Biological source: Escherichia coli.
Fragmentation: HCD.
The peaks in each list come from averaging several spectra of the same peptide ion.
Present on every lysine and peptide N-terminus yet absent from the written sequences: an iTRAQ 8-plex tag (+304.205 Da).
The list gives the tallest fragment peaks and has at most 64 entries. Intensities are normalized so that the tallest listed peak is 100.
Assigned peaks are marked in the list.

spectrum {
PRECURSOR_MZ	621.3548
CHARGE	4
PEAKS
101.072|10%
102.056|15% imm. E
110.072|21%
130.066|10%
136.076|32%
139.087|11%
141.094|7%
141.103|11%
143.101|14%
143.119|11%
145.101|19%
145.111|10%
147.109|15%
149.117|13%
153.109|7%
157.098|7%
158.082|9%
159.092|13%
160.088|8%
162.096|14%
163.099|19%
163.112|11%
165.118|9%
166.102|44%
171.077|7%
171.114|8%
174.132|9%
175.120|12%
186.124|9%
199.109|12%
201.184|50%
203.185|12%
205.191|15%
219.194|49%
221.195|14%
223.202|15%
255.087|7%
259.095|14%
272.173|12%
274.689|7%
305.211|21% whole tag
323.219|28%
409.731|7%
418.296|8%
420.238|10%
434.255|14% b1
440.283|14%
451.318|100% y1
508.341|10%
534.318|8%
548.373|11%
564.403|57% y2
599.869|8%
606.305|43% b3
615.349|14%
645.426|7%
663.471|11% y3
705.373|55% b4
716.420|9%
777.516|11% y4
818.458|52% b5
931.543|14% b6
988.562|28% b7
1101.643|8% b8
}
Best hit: EGDVLLGISTSGNSANVIK
Confidence: almost certain, 99%
Mods: only the fixed ones | Calculated mass: 2481.3900 Da | Matched intensity: 38% | Protein: Phosphoheptose isomerase (gmhA, P63224) | Taxon: Escherichia coli | Order not shown by the fragments: G2-D3, S9-A15